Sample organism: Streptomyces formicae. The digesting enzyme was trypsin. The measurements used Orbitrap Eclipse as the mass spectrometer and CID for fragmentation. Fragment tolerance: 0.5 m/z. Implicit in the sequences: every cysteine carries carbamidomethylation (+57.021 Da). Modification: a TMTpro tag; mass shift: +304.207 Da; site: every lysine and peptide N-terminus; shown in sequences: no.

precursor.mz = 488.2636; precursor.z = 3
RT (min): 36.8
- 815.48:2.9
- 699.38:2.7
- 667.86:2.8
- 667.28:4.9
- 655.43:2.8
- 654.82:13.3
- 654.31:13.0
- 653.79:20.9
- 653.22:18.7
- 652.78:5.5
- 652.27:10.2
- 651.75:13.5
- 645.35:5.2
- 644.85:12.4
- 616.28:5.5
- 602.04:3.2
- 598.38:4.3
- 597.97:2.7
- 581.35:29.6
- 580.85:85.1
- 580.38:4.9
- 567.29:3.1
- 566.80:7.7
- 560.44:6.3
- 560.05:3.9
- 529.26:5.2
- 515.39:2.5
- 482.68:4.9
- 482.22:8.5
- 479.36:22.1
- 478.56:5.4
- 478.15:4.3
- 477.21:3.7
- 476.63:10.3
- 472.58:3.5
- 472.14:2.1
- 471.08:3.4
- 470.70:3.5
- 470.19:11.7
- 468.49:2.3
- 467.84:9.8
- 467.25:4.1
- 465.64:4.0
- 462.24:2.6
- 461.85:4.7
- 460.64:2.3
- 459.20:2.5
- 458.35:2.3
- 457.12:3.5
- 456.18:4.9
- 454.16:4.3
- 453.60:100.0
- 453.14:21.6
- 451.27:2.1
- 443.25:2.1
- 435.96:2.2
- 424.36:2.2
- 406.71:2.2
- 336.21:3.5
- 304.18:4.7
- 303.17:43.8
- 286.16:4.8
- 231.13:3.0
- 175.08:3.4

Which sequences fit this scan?
1. RAPSMSPEQR (prob. 0.95)

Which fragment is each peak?
580.85  b8^2+
303.17  y2
644.85  b9^2+
467.84  b6^2+
482.22  precursor-18^3+
616.28  y5
529.26  y4
175.08  y1

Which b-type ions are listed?
b6, b8 and b9.

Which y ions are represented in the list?
y1, y2, y4 and y5.

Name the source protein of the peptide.
Transcriptional regulator, TetR family (KY5_6250, A0A291QI83), residues 30 to 39.

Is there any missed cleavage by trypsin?
1, located after R1.